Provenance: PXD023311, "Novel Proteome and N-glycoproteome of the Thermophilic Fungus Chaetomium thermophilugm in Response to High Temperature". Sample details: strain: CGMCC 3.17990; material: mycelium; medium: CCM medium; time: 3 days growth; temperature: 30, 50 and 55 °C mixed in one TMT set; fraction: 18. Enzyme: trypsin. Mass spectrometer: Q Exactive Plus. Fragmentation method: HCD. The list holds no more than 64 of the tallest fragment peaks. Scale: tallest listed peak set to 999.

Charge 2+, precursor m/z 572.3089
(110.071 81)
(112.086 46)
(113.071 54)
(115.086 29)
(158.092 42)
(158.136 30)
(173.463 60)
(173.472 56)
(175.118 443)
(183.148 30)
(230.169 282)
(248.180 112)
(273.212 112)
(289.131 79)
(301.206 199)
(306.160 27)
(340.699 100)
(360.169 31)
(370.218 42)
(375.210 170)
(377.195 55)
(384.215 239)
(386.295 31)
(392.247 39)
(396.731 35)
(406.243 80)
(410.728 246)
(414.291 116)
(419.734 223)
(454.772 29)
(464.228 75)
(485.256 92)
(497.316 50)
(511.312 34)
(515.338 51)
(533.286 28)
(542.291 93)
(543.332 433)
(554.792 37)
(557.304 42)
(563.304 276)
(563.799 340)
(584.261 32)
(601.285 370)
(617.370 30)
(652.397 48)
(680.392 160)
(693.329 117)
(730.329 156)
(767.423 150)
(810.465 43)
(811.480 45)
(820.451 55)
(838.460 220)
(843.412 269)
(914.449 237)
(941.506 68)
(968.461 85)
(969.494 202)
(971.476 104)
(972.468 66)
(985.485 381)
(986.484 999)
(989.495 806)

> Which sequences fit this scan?
1) (tmt)-ALEHSAMR [0.99]

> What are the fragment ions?
110.071 immonium H | 112.086 immonium R-NH3 | 158.092 y1-NH3 | 175.118 y1 | 230.169 whole tag | 273.212 a1 | 289.131 y2-NH3 | 301.206 b1 | 306.160 y2 | 340.699 b4^2 | 360.169 y3-NH3 | 375.210 b5-H2O^2 | 377.195 y3 | 384.215 b5^2 | 386.295 a2 | 410.728 b6-H2O^2 | 414.291 b2 | 419.734 b6^2 | 464.228 y4 | 485.256 b7^2 | 515.338 a3 | 543.332 b3 | 563.304 p-H2O^2 | 563.799 p-NH3^2 | 584.261 y5-NH3 | 601.285 y5 | 652.397 a4 | 680.392 b4 | 730.329 y6 | 767.423 b5 | 810.465 a6 | 820.451 b6-H2O | 838.460 b6 | 843.412 y7 | 941.506 a7 | 969.494 b7

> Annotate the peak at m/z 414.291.
The ion at m/z 414.291 is b2, corresponding to the first 2 residues (AL), charge 1+.